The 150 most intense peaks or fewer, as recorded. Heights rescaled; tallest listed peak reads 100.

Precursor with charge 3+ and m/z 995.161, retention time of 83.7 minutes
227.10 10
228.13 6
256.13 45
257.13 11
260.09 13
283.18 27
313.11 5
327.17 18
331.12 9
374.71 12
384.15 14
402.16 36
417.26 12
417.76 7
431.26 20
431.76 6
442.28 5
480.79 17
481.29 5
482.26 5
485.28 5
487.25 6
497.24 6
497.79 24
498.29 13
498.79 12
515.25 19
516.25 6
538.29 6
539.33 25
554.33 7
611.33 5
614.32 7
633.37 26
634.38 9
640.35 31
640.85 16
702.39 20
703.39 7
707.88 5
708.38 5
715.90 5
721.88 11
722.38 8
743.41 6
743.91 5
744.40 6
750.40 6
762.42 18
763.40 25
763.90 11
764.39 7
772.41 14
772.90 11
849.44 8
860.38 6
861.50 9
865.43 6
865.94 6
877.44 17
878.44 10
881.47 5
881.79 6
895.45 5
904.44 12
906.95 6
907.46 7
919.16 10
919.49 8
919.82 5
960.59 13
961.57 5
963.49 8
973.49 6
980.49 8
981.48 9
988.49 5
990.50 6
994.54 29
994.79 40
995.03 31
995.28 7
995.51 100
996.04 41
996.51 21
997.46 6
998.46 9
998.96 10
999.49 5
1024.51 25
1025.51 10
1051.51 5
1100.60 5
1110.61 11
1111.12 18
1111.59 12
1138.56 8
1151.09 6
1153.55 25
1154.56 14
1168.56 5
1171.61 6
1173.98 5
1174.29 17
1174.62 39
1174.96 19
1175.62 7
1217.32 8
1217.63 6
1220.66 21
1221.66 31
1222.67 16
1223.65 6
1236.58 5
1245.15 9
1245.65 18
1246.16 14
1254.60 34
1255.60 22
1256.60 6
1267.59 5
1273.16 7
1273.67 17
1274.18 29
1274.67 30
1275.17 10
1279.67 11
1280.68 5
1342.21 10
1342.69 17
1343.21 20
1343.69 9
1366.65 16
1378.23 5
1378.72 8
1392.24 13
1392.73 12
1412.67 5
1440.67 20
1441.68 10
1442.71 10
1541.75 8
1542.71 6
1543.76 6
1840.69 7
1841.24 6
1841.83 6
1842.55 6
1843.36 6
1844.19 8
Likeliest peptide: LLNRHNIVFGDYTWTEFDEPFLTR
Chance of being right: 99%
PTMs: none | Theoretical neutral mass: 2982.4664 Da | Share of listed intensity explained: 27% | Cleavages seen: 13 of 23 | Protein match: Pachytene checkpoint protein 2 homolog (TRIP13, Q15645) | Precursor neutral mass: 2982.461 Da | Stretches of unproven order: L1-N6, G10-D11, P20-R24
Peak identities: 633.37 y5, 762.42 y6, 877.44 y7, 1024.51 y8, 1153.55 y9, 1254.60 y10, 1440.67 y11, 1541.75 y12, 374.71 b6++, 861.50 b7, 431.26 b7++, 960.59 b8, 480.79 b8++, 554.33 b9++, 1279.67 b11, 640.35 b11++, 721.88 b12++, 772.41 b13++, 865.43 b14++, 980.49 b16++, 1236.58 y10-H2O, 763.40 b13-H2O++, 906.95 b15-H2O++, 431.76 b7++ isotope, 481.29 b8++ isotope, 634.38 y5 isotope, 640.85 b11++ isotope, 722.38 b12++ isotope, 763.90 b13-H2O++ isotope, 764.39 b13-H2O++ 2nd isotope, 772.90 b13++ isotope, 865.94 b14++ isotope, 878.44 y7 isotope, 907.46 b15-H2O++ isotope, 1025.51 y8 isotope, 1154.56 y9 isotope, 1255.60 y10 isotope, 1256.60 y10 2nd isotope, 1280.68 b11 isotope

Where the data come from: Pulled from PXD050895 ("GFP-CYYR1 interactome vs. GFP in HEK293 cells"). Sample origin: Homo sapiens. For digestion, trypsin was used. Run on Q Exactive HF-X, fragmented with HCD.